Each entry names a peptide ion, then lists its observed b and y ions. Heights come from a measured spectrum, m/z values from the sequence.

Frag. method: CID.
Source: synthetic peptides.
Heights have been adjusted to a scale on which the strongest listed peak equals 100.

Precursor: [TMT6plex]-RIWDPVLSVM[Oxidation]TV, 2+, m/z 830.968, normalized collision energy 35
366.1693 2 y3
498.7950 2 b6++
499.3554 2 b2
555.3371 8 b7++
598.8531 10 b8++
648.3873 14 b9++
665.3538 2 y6
685.4347 6 b3
721.9050 30 b10++
772.4288 14 b11++
800.4617 100 b4
861.4750 32 y8
996.5828 8 b6
1109.6669 14 b7
1196.6989 4 b8
1295.7673 8 b9

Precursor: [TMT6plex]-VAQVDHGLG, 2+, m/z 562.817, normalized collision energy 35
329.2386 2 b1
363.1825 1 y7++
383.2037 6 y4
400.2757 1 b2
440.2479 33 b6++
468.7587 100 b7++
498.2307 3 y5
525.3007 79 b8++
528.3343 5 b3
627.4027 5 b4
725.3577 1 y7
742.4297 22 b5
796.3948 1 y8
879.4886 4 b6
936.5101 1 b7

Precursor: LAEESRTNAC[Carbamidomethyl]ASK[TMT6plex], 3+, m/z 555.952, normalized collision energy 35
185.1284 10 b2
232.1575 4 y2++
267.6761 2 y3++
314.1711 6 b3
347.6914 24 y4++
376.2757 34 y1
383.2100 7 y5++
394.2009 2 b7++
440.2314 2 y6++
443.2137 11 b4
451.2223 6 b8++
463.3078 83 y2
486.7409 23 b9++
490.7552 10 y7++
530.2457 15 b5
534.3448 81 y3
566.7562 24 b10++
568.8058 5 y8++
602.2748 42 b11++
612.3218 22 y9++
645.7908 22 b12++
676.8431 34 y10++
686.3468 6 b6
694.3755 16 y4
741.3644 100 y11++
765.4127 3 y5
776.8830 11 y12++
787.3945 2 b7
901.4374 5 b8
972.4745 13 b9

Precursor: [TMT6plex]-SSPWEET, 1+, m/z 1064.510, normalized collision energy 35
317.2022 7 b1
404.2343 30 b2
501.2870 2 b3
661.2828 9 y5
687.3663 21 b4
748.3148 5 y6
816.4089 83 b5
945.4515 100 b6

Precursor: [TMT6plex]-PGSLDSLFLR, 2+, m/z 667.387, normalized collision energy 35
288.2030 2 y2
384.2444 4 b2
435.2714 2 y3
471.2765 6 b3
548.3555 2 y4
584.3605 5 b4
635.3875 100 y5
699.3875 87 b5
750.4145 5 y6
786.4195 10 b6
863.4985 4 y7
899.5035 20 b7
950.5306 4 y8
1007.5520 6 y9
1046.5720 21 b8
1159.6560 16 b9

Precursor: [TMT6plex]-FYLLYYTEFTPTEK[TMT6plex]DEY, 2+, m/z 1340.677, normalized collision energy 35
377.2386 3 b1
540.3019 37 b2
653.3860 62 b3
766.4701 81 b4
783.4086 17 y4
912.4512 6 y5
929.5334 82 b5
1013.4989 5 y6
1014.4880 1 y14++
1092.5967 50 b6
1110.5516 100 y7
1128.1057 5 b14++
1185.6191 17 b15++
1193.6444 26 b7
1211.5994 43 y8
1250.1404 7 b16++
1322.6870 6 b8
1358.6677 40 y9
1469.7554 40 b9
1487.7103 26 y10
1570.8031 39 b10
1588.7581 50 y11
1751.8213 48 y12
1897.9462 5 b13
1914.8846 35 y13

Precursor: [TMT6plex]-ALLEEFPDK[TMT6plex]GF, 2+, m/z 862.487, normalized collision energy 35
301.2073 16 b1
414.2914 32 b2
527.3754 27 b3
534.7818 2 y7++
580.3656 100 y3
655.8452 3 y9++
656.4180 46 b4
695.3926 7 y4
751.4370 40 b9++
779.9477 32 b10++
785.4606 79 b5
792.4453 77 y5
932.5291 61 b6
939.5137 50 y6
1029.5818 2 b7
1068.5563 33 y7
1144.6088 87 b8
1197.5989 35 y8
1310.6830 29 y9
1423.7671 19 y10

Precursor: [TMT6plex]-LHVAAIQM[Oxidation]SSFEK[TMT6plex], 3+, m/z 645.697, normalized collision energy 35
290.1944 5 b3++
325.7130 26 b4++
343.2543 5 b1
361.2315 53 b5++
376.2757 79 y1
417.7736 21 b6++
480.3132 13 b2
481.8029 67 b7++
487.2467 74 y6++
505.3183 100 y2
551.2760 21 y7++
555.3206 89 b8++
579.3816 12 b3
598.8366 54 b9++
607.8181 13 y8++
650.4187 5 b4
652.3867 55 y3
678.8552 5 y10++
715.8868 30 b11++
721.4558 46 b5
728.3894 3 y11++
739.4188 64 y4
780.4081 86 b12++
826.4508 61 y5
834.5399 41 b6
962.5984 16 b7
973.4862 34 y6
1101.5448 7 y7

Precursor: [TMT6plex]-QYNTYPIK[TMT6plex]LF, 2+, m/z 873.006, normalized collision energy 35
358.2288 14 b1
521.2921 11 b2
612.8631 3 y8++
635.3350 17 b3
636.4282 20 y3
694.3948 1 y9++
733.9240 100 b8++
736.3827 23 b4
749.5123 4 y4
790.4661 96 b9++
846.5651 67 y5
899.4460 31 b5
996.4988 3 b6
1009.6284 19 y6
1109.5829 13 b7
1110.6760 18 y7
1224.7190 18 y8
1387.7823 19 y9

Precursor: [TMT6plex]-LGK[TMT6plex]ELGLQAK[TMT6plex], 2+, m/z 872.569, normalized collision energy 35
343.2543 16 b1
376.2757 62 y1
400.2757 6 b2
429.7841 3 y6++
447.3128 58 y2
500.3338 6 b5++
528.8445 6 b6++
575.3714 47 y3
585.3865 15 b7++
649.4158 44 b8++
672.9344 6 y8++
684.9344 18 b9++
688.4555 24 y4
701.4451 100 y9++
745.4769 85 y5
757.5336 56 b3
858.5610 84 y6
886.5762 77 b4
987.6036 42 y7
999.6603 51 b5
1056.6818 31 b6
1169.7659 47 b7
1297.8243 66 b8
1344.8615 7 y8
1368.8615 54 b9
1401.8829 59 y9

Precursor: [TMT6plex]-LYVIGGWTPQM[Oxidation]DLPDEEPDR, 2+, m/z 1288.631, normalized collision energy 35
387.1987 9 y3
506.3176 32 b2
516.2413 14 y4
605.3860 45 b3
645.2839 45 y5
718.4701 41 b4
760.3108 9 y6
775.4915 23 b5
832.5130 18 b6
857.3635 50 y7
970.4476 100 y8
1018.5923 36 b7
1085.4746 9 y9
1119.6400 68 b8
1232.5100 5 y10
1344.7513 5 b10
1457.6213 45 y12
1558.6689 18 y13
1606.8137 45 b12
1719.8977 23 b13
1744.7483 9 y14
1801.7698 9 y15
1858.7913 27 y16
1931.9774 14 b15
1971.8752 14 y17

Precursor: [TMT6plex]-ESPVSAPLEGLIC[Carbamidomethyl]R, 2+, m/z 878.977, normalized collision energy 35
335.1496 4 y2
359.2128 47 b1
446.2448 63 b2
448.2337 5 y3
514.7815 1 y9++
543.2976 4 b3
561.3177 4 y4
618.3392 94 y5
642.3660 40 b4
699.8741 2 y13++
729.3980 46 b5
747.3818 8 y6
800.4351 80 b6
860.4658 4 y7
897.4879 4 b7
957.5186 92 y8
1010.5720 14 b8
1028.5558 29 y9
1115.5878 44 y10
1139.6146 55 b9
1196.6360 10 b10
1214.6561 9 y11
1309.7201 15 b11
1311.7090 100 y12
1398.7410 58 y13
1422.8042 14 b12
1582.8348 10 b13

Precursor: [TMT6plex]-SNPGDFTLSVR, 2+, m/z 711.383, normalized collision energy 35
274.1874 2 y2
317.2022 11 b1
361.2194 3 y3
431.2452 33 b2
474.3035 9 y4
496.2640 1 y9++
528.2979 1 b3
553.2855 1 y10++
575.3511 8 y5
585.3194 3 b4
700.3463 86 b5
722.4196 100 y6
837.4465 3 y7
847.4147 9 b6
894.4680 5 y8
948.4624 11 b7
991.5208 44 y9
1061.5465 12 b8
1105.5636 12 y10
1148.5785 8 b9
1247.6470 8 b10